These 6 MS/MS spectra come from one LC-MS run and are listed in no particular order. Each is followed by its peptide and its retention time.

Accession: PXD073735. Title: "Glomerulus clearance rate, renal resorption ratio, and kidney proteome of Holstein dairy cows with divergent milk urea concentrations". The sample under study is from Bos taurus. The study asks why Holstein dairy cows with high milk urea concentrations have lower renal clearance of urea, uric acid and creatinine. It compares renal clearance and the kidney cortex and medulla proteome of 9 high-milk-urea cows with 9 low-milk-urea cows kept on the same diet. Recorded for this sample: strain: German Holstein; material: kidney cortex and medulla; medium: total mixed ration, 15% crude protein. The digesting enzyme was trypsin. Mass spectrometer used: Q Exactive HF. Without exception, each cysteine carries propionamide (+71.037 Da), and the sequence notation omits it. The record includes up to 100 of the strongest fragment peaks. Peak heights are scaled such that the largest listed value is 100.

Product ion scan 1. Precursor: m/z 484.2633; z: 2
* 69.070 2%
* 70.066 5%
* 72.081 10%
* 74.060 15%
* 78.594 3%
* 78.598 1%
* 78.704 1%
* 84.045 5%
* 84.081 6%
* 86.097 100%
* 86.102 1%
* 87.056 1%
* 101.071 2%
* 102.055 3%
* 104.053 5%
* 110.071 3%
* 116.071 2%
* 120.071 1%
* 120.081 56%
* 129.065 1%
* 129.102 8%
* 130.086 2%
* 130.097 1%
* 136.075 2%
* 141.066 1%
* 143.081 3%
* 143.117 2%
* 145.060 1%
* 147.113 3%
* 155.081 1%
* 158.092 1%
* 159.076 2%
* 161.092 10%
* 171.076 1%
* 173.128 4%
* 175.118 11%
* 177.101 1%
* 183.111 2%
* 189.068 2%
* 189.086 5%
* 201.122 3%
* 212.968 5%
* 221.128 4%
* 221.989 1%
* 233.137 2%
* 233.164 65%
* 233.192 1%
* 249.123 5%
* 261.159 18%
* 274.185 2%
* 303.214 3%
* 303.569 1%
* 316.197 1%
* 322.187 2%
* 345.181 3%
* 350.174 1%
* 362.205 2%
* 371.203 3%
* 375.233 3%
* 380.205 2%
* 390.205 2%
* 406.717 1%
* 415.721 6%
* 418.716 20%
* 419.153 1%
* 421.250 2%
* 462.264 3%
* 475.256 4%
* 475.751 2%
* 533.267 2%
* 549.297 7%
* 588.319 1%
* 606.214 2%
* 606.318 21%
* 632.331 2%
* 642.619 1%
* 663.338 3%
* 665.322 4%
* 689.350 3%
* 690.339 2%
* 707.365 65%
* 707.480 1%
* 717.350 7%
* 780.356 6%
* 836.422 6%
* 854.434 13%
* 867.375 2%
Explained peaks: 72.08: immonium V, 74.06: immonium T, 86.10: immonium L/I, 120.08: immonium F, 141.07: internal-TG-H2O, 145.06: internal-GS, 158.09: y1-NH3, 159.08: internal-TG, 161.09: internal-ST-CO, 171.08: internal-ST-H2O, 173.13: internal-TV-CO, 175.12: y1, 183.11: internal-TV-H2O, 189.09: internal-ST, 201.12: internal-TV, 221.13: internal-FT-CO, 233.16: a2, 249.12: internal-FT, 261.16: b2, 274.19: y2, 345.18: y7-H2O 2+, 362.21: b3, 375.23: y3, 418.72: y8-H2O 2+, 462.26: y4, 475.26: precursor-H2O 2+, 475.75: precursor-NH3 2+, 549.30: y5, 606.32: y6, 689.35: y7-H2O, 690.34: y7-NH3, 707.37: y7, 836.42: y8-H2O, 854.43: y8
Best hit: IFTGSSTVR
Assignment confidence: firm, 99%
Lower-ranked matches: nothing close
Recorded at 32.4 min

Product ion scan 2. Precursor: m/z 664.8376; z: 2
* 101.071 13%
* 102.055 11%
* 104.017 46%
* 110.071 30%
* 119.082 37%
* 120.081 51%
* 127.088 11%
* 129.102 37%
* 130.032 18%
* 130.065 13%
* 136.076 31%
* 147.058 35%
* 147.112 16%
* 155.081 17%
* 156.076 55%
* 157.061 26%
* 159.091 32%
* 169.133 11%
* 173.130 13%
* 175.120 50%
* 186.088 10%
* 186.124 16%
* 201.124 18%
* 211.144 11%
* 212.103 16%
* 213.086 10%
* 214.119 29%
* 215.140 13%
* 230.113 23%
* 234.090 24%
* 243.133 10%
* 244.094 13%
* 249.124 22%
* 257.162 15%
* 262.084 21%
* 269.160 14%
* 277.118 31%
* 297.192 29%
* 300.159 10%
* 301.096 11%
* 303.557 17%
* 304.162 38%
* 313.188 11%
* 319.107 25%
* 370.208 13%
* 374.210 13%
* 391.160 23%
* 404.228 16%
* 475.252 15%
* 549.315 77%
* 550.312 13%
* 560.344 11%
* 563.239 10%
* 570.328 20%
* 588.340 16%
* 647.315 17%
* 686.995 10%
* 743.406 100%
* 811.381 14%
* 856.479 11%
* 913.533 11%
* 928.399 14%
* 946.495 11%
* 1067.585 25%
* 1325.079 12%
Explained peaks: 110.07: immonium H, 136.08: immonium Y, 147.06: a1, 156.08: y1, 212.10: internal-GPG, 234.09: a2, 262.08: b2, 269.16: y2, 301.10: b3-H2O, 319.11: b3, 370.21: y3, 374.21: internal-PLY, 475.25: internal-PLYT, 588.34: internal-PLYTL, 743.41: y6, 1067.59: y10
Best hit: CSGPGLPLYTLH
Assignment confidence: firm, 99%
Lower-ranked matches: nothing close
Recorded at 69.2 min

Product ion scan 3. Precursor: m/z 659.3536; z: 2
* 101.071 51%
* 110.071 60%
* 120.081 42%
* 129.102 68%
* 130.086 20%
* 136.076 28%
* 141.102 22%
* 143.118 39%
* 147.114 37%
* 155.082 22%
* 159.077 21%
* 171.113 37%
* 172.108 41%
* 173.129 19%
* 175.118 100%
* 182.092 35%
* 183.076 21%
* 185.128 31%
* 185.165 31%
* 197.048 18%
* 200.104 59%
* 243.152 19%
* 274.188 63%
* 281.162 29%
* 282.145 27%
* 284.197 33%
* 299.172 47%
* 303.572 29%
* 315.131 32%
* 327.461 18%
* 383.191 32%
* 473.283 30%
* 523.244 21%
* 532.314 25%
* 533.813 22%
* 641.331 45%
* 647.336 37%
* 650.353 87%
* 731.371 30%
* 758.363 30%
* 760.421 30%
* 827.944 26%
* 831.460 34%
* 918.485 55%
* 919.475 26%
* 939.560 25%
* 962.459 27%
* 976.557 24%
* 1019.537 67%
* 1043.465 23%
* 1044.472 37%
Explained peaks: 101.07: a1, 129.10: y1-H2O, 130.09: y1-NH3, 143.12: internal-AV-CO, 147.11: y1, 159.08: internal-SA, 171.11: internal-AV, 172.11: a2, 182.09: b2-H2O, 183.08: b2-NH3, 185.13: internal-AL, 200.10: b2, 281.16: b3-H2O, 282.15: b3-NH3, 299.17: b3, 383.19: b4-NH3, 532.31: y5, 647.34: y6, 650.35: precursor-H2O 2+, 760.42: y7, 831.46: y8, 918.49: y9, 1019.54: y10
Best hit: QAVTSALDNSLAK
Assignment confidence: firm, 99%
Lower-ranked matches: nothing close
Recorded at 47.2 min

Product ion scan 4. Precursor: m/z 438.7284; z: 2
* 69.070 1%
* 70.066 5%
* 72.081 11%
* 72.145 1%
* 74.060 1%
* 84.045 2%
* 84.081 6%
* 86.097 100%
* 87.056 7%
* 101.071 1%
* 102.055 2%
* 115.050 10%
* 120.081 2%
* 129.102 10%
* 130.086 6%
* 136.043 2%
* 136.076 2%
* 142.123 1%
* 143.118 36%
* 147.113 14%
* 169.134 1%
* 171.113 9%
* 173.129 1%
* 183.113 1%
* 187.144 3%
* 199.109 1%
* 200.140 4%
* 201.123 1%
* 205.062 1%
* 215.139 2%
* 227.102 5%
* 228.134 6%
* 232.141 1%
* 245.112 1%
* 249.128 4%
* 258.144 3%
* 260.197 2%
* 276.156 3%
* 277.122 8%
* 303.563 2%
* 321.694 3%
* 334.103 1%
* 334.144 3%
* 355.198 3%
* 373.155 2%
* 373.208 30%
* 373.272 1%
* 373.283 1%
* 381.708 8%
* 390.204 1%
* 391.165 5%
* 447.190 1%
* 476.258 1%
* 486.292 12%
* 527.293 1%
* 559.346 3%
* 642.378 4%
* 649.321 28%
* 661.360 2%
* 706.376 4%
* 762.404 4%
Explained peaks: 70.07: immonium P, 84.05: immonium E-H2O, 84.08: immonium K-NH3, 86.10: immonium L/I, 87.06: a2, 102.06: immonium E, 115.05: b2, 129.10: y1-H2O, 130.09: y1-NH3, 143.12: internal-GI-CO, 147.11: y1, 171.11: internal-GI, 199.11: internal-PE-CO, 200.14: a3, 227.10: internal-PE, 228.13: b3, 249.13: internal-IM[+31.9898]-CO, 258.14: y2-H2O, 276.16: y2, 277.12: internal-IM[+31.9898], 334.14: internal-GIM[+31.9898], 355.20: y3-H2O, 373.16: b4-H2O, 373.21: y3, 381.71: y6 2+, 390.20: internal-IM[+31.9898]L, 391.17: b4, 486.29: y4, 649.32: y5, 762.40: y6
Best hit: GGIM[+31.9898]LPEK
Assignment confidence: good, 90%
Lower-ranked matches: nothing close
Recorded at 40.4 min

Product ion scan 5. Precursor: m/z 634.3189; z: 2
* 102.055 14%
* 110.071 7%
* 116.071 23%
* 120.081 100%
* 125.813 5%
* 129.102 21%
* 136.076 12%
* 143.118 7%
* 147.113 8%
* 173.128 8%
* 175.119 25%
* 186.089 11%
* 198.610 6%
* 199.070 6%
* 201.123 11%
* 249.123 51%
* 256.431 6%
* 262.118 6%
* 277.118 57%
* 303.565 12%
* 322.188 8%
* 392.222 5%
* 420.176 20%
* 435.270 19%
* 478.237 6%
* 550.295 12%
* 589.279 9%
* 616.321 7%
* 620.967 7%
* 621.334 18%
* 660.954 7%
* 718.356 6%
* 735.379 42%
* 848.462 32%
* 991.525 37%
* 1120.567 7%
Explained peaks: 102.06: immonium E, 120.08: immonium F, 175.12: y1, 186.09: internal-NA, 249.12: a2, 277.12: b2, 322.19: y2, 420.18: b3, 435.27: y3, 550.30: y4, 621.33: y5, 718.36: y6-NH3, 735.38: y6, 848.46: y7, 991.53: y8, 1120.57: y9
Best hit: FEE[+14.0157]LNADLFR
Assignment confidence: good, 90%
Lower-ranked matches: nothing close
Recorded at 79.6 min

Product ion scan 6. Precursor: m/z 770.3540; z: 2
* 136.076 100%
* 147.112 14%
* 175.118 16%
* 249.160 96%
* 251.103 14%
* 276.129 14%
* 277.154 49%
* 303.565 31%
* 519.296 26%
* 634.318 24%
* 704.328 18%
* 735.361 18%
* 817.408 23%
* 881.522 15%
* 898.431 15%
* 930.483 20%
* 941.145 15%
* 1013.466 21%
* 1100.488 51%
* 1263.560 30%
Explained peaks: 136.08: immonium Y, 147.11: y1, 249.16: a2, 251.10: internal-YS, 277.15: b2, 519.30: y4, 634.32: y5, 735.36: y6, 898.43: y7, 1013.47: y8, 1100.49: y9, 1263.56: y10
Best hit: IYYSDYTN[+0.9840]QMIK
Assignment confidence: good, 95%
Lower-ranked matches: nothing close
Recorded at 54.6 min